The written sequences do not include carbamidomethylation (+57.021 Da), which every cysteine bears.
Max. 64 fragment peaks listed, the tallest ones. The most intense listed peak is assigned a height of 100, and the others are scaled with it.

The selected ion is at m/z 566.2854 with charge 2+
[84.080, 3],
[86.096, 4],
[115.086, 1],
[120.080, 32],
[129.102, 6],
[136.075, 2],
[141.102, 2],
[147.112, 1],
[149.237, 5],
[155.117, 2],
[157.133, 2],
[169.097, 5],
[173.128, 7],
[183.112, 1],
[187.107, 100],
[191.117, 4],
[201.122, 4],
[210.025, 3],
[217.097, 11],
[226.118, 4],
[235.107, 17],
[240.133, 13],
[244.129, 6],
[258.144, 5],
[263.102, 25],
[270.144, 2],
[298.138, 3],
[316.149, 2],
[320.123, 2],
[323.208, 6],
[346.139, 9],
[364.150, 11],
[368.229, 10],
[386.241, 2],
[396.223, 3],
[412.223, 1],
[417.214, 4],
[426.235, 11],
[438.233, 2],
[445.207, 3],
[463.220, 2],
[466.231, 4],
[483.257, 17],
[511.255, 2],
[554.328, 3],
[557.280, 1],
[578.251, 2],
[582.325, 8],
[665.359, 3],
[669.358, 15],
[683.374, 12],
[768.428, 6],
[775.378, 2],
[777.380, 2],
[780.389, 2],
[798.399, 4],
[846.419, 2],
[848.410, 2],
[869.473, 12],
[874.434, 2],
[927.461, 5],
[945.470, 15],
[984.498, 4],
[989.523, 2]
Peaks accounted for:
m/z 84.08: immonium K-NH3
m/z 120.08: immonium F
m/z 169.10: y2-H2O
m/z 173.13: int TV-CO
m/z 183.11: int TV-H2O
m/z 187.11: y2
m/z 201.12: int TV
m/z 235.11: a2
m/z 240.13: y3-H2O
m/z 244.13: int DK
m/z 258.14: y3
m/z 263.10: b2
m/z 298.14: int DTV-H2O
m/z 316.15: int DTV
m/z 346.14: b3-H2O
m/z 364.15: b3
m/z 368.23: int KPAA
m/z 412.22: int DKPA
m/z 426.24: y5
m/z 445.21: b4-H2O
m/z 463.22: b4
m/z 554.33: y6
m/z 557.28: precursor-H2O++
m/z 578.25: b5
m/z 669.36: y7
m/z 768.43: y8
m/z 869.47: y9
m/z 874.43: b8
m/z 927.46: b9-H2O
m/z 945.47: b9
m/z 984.50: y10
Best match: FDTVDKPAAPA, 99%
Mods: none
Elemental formula: C51H78N12O17
Mass error: -4.0 ppm
Matched intensity: 72%
Bond coverage: 8 of 10
Source protein: S-layer protein (slp, Q6M088)
Species: Methanococcus maripaludis
Residues the ladder does not order: P7-A8, P10-A11

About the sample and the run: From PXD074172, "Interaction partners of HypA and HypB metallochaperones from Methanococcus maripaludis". The analysed material came from Methanococcus maripaludis. Strep-tagged bait proteins purified on Strep-Tactin resin; bait-containing fractions combined and processed (some as gel bands); LC-MS/MS on Orbitrap Fusion Lumos. Sample details: material: Strep-Tactin affinity-purified protein complexes. Digestion enzyme: trypsin. Instrument used: Orbitrap Fusion Lumos.